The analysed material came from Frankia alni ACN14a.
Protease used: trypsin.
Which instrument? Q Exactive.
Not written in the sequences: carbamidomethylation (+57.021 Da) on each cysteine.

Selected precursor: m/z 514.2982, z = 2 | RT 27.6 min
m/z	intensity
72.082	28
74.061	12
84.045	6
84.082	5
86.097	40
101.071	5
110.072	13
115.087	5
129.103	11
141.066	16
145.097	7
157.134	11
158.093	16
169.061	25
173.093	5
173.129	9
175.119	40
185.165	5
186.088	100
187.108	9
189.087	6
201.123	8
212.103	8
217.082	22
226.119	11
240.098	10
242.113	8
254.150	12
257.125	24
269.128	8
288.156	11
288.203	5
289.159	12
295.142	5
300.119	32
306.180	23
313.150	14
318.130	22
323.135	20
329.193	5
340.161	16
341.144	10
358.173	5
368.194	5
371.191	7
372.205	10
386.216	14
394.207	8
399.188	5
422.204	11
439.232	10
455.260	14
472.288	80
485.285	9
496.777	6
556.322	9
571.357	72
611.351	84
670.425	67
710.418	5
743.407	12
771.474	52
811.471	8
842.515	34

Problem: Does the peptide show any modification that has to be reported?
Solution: No, there is none to report.

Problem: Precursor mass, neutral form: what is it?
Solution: The neutral mass is 1026.582 Da, from (m/z − 1.00728) × 2.

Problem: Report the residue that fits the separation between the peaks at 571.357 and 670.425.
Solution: That is a gap of 99.068, so it matches valine (V) (residue mass 99.068).

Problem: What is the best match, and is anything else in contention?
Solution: ANATVVPTVR
Posterior probability: 0.99

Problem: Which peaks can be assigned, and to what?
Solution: 175.119 [y1], 472.288 [y4], 571.357 [y5], 670.425 [y6], 771.474 [y7], 842.515 [y8], 186.088 [b2], 257.125 [b3], 358.173 [b4], 455.260 [y4-NH3], 169.061 [b2-NH3], 240.098 [b3-NH3], 340.161 [b4-H2O], 341.144 [b4-NH3], 439.232 [b5-H2O], 158.093 [a2], 145.097 [AT-CO internal], 173.093 [AT internal], 173.129 [TV-CO internal], 201.123 [TV internal], 72.082 [V immonium], 74.061 [T immonium]
Apparently also in the isolation window: TDTVPPIER [z=2] - 217.082 [b2], 318.130 [b3], 611.351 [y5], 710.418 [y6], 811.471 [y7]